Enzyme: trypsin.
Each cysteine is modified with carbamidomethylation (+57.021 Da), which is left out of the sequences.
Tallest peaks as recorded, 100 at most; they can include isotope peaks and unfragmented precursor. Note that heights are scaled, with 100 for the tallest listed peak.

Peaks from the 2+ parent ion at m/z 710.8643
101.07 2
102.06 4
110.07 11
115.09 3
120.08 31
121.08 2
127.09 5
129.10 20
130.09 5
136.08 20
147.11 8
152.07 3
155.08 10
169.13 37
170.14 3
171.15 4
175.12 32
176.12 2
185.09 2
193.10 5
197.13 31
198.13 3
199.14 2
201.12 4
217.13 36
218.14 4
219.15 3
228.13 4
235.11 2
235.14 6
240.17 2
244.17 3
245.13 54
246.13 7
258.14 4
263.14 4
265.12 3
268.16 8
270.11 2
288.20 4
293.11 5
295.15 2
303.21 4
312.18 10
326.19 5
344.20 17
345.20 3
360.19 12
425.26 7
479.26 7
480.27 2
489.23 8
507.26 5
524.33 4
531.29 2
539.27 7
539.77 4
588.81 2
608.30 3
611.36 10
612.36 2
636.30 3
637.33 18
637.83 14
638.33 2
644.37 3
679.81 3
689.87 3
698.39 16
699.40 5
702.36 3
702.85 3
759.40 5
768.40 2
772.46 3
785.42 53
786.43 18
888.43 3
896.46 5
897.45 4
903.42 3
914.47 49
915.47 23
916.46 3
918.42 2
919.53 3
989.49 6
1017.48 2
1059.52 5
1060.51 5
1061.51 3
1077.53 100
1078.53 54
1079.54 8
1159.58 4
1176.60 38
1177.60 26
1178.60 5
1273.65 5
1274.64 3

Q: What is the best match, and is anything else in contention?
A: FPVYESSSVLHR (0.99)

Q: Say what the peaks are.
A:
- y9, 1077.53
- y9 isotope, 1078.53
- b2, 245.13
- y7, 785.42
- y8, 914.47
- y10, 1176.60
- int PV-CO, 169.13
- a2, 217.13
- y1, 175.12
- int PV, 197.13
- imm. F, 120.08
- y10 isotope, 1177.60
- y8 isotope, 915.47
- imm. Y, 136.08
- y11^2+, 637.33
- y7 isotope, 786.43
- b3, 344.20
- y6, 698.39
- y11^2+ isotope, 637.83
- int PVY, 360.19
- imm. H, 110.07
- y2, 312.18
- y5, 611.36
- y9 2nd isotope, 1079.54
- int PVYE, 489.23
- a4, 479.26
- y3, 425.26
- y9^2+, 539.27
- b2 isotope, 246.13
- int VY-CO, 235.14
- int YE, 293.11
- b4, 507.26
- y9-H2O, 1059.52
- y8-H2O, 896.46
- y10 2nd isotope, 1178.60
- y6 isotope, 699.40
- b3-H2O, 326.19
- y9-H2O isotope, 1060.51
- y11, 1273.65
- a2 isotope, 218.14
- y8-NH3, 897.45
- y4, 524.33
- imm. E, 102.06
- y10-NH3, 1159.58
- y9^2+ isotope, 539.77
- int VY, 263.14
- b3 isotope, 345.20
- a5, 608.30
- b5, 636.30
- int YE-CO, 265.12
- int PV isotope, 198.13
- int PV-CO isotope, 170.14
- a4 isotope, 480.27
- y1 isotope, 176.12
- y7-NH3, 768.40
- imm. F isotope, 121.08
- y5 isotope, 612.36
- y2-NH3, 295.15
- y11^2+ 2nd isotope, 638.33
- y10^2+, 588.81

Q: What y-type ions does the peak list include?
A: y1, y2, y3, y4, y5, y6, y7, y8, y9, y10 and y11.